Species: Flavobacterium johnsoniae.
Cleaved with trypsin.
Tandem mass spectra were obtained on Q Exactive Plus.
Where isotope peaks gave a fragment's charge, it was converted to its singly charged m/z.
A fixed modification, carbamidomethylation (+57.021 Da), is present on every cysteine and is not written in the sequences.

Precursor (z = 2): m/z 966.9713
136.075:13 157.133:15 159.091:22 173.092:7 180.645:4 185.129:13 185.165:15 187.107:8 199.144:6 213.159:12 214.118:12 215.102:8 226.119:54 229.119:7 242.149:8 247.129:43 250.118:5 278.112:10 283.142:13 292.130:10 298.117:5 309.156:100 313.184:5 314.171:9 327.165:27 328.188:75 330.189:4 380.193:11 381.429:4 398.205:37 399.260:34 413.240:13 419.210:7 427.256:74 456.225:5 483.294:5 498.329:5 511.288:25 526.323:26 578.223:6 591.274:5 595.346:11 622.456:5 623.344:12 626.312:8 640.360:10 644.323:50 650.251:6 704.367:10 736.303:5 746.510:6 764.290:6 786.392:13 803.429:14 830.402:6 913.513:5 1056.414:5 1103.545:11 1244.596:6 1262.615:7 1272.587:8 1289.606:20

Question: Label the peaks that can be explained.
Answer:
247.129: y2
419.210: y4
644.323: y6
830.402: y7
213.159: b2
328.188: b3
427.256: b4
526.323: b5
640.360: b6
803.429: b7
1103.545: b10
1289.606: b11
229.119: y2-H2O
626.312: y6-H2O
623.344: b6-NH3
786.392: b7-NH3
1272.587: b11-NH3
185.165: a2
399.260: a4
498.329: a5
157.133: internal AI-CO
173.092: internal TA
185.129: internal AI
187.107: internal DV-CO
199.144: internal VV
214.118: internal VN
215.102: internal DV
226.119: internal PQ
250.118: internal NY-CO
278.112: internal NY
292.130: internal YQ
309.156: internal PQT-H2O
313.184: internal VVN
314.171: internal DVV
327.165: internal PQT
398.205: internal PQTA
511.288: internal PQTAI
136.075: Y immonium
159.091: W immonium

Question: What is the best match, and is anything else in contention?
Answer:
  VLDVVNYQGDWPQTAID (0.99)

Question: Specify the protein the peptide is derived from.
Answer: Protein involved in gliding motility SprC (SAMN05444388_108160, A0A1M5RIS8), residues 440 to 456 (other genes whose proteins hold it: 1).

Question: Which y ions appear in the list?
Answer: y2, y4, y6 and y7.